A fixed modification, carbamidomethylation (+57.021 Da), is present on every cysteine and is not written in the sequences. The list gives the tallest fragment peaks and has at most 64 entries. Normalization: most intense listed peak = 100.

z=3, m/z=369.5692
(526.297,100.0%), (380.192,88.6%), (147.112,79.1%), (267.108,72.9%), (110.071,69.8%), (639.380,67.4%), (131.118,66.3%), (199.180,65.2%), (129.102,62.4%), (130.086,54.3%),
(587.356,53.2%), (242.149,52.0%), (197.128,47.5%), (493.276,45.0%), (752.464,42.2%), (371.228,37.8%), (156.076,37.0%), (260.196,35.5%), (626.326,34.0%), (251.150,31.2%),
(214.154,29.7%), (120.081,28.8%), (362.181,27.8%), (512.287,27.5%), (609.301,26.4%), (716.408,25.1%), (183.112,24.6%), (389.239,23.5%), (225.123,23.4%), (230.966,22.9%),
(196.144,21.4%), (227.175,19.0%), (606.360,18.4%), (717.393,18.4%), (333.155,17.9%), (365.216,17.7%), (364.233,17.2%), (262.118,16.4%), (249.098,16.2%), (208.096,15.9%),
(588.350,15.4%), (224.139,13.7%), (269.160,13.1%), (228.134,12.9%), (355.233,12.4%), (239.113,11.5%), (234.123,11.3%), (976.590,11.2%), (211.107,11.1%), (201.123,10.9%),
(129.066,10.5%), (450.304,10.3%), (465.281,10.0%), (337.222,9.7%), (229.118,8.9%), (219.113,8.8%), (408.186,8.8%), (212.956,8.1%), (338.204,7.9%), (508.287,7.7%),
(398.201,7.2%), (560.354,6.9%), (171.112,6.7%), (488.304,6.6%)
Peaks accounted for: y1 +K at 147.112, y2 +I at 260.196, y3 +E at 389.239, y4 +H at 526.297, y5 +I at 639.380, y6 +L at 752.464, b2 +LQ at 242.149, b3 +L at 355.233, y1-H2O at 129.102, y1-NH3 at 130.086, y3-H2O at 371.228, y4-H2O at 508.287, y8-H2O^2+ at 488.304, b2-H2O at 224.139, b2-NH3 at 225.123, b3-H2O at 337.222, b3-NH3 at 338.204, b4-H2O at 450.304, a2 at 214.154, int. IHE-H2O at 362.181, int. LIH at 364.233, int. IHE at 380.192, int. LIHE at 493.276, immonium H at 110.071
Peptide matches: {"LQLLIHEIK": "98%"}
Mods: none
Precursor error: -0.1 ppm
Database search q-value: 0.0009
Neutral mass: 1105.686 Da
Stretches of unproven order: L1-Q2

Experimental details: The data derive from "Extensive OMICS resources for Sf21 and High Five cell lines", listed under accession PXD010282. The study covers Spodoptera frugiperda and Trichoplusia ni. Sample conditions: strain: Sf21; material: cells; extract: tryptic peptides, high pH reversed-phase prefractionated; method: MaxQuant Andromeda peak list, HCD FTMS. The digestion used trypsin. Where isotope peaks gave a fragment's charge, it was converted to its singly charged m/z.